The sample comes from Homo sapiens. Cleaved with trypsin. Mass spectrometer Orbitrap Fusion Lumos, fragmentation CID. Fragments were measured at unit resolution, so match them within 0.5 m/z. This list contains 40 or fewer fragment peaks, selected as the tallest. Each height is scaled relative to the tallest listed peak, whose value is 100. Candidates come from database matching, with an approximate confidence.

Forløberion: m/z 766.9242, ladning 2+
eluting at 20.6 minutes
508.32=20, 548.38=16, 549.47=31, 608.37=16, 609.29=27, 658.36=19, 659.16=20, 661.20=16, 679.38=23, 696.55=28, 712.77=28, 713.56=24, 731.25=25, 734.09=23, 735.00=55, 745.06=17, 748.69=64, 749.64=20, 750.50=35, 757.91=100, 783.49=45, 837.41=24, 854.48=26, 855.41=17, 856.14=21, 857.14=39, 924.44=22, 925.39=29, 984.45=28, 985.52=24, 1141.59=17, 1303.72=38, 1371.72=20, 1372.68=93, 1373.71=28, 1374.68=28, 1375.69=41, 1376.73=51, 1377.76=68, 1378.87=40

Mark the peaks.
508.32,y2+
609.29,y3+
696.55,y4+
783.49,y5+
854.48,y6+
925.39,y7+
1141.59,y9+
608.37,b3+
679.38,b4+
750.50,b5+
837.41,b6+
924.44,b7+
661.20,b4-H2O+
757.91,precursor-H2O++
855.41,y6+ isotope

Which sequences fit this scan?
{"[+304.2071]-SESAASSTGK[+304.2071]": "99%"}